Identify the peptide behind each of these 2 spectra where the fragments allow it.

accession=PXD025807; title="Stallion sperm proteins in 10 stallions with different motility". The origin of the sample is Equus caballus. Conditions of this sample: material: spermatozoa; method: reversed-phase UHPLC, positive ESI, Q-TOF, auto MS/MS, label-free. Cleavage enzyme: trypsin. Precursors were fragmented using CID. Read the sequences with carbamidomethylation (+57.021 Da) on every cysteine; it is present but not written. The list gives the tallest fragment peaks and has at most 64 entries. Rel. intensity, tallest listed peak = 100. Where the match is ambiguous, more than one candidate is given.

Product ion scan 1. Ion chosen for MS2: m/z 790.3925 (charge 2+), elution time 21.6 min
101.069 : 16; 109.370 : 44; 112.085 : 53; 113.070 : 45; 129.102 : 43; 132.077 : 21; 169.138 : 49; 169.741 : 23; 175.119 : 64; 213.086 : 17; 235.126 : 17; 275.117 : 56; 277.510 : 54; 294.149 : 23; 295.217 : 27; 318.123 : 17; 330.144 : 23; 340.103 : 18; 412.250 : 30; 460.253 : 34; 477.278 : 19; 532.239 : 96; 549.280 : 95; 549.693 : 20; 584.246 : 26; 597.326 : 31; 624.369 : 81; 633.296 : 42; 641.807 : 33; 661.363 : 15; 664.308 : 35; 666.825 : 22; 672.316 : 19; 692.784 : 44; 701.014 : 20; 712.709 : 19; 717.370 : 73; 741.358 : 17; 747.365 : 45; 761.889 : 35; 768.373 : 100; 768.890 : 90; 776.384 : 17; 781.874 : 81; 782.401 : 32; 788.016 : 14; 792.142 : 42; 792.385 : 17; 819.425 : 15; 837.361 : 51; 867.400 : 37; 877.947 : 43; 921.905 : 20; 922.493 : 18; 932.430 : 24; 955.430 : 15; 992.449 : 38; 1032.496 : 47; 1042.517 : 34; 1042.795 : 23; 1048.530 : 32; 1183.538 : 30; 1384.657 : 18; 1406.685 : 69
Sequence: VPTPDVSVVDLTCR and a sodium ion in place of a proton (+21.982 Da), position not fixed by the fragments (prob. 40%)
Peak labels: 532.239: b5 | 549.280: y4 | 781.874: prec-NH3²⁺ | 175.119: y1 | 633.296: y11-NH3²⁺ | 664.308: y5 | 641.807: y11²⁺ | 318.123: y2-NH3

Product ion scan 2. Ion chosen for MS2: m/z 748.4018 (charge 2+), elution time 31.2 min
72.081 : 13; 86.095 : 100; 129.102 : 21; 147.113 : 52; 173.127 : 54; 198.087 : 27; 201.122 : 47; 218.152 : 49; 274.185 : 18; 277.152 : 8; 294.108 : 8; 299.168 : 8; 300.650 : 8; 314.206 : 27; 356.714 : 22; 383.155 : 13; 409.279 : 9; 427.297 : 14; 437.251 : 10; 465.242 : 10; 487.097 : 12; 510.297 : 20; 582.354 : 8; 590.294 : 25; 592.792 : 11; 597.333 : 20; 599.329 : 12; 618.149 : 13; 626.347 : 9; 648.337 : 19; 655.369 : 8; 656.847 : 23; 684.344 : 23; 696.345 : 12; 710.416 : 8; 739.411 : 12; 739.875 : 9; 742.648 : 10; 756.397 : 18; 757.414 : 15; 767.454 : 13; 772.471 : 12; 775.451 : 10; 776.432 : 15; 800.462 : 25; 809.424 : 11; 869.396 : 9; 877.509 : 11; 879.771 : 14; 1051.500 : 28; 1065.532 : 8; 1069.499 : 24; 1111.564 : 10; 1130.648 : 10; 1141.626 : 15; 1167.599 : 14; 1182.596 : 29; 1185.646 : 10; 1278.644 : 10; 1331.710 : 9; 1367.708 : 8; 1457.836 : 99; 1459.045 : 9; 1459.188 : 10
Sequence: no reliable match